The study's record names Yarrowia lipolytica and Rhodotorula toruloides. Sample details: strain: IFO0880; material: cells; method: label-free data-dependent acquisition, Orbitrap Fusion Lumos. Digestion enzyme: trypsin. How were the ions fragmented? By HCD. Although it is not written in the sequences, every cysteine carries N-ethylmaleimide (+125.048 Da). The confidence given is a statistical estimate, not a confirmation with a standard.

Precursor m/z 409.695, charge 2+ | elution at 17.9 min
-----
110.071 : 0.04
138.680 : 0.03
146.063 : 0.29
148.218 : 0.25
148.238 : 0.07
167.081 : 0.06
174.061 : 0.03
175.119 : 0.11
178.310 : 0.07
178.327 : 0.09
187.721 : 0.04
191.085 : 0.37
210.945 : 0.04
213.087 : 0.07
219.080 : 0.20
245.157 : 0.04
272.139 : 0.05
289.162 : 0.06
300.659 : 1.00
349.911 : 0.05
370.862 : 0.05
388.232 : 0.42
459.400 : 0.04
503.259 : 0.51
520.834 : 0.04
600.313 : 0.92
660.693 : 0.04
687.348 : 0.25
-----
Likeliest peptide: MSPDVNR [near certain]
Matched intensity: 76%
Backbone bonds with an ion: 6 of 6
Residues the ladder does not order: none
Labelled peaks:
175.119 → y1
191.085 → a2
213.087 → internal PD
219.080 → b2
272.139 → y2-17
289.162 → y2
300.659 → y5^2
388.232 → y3
503.259 → y4
600.313 → y5
687.348 → y6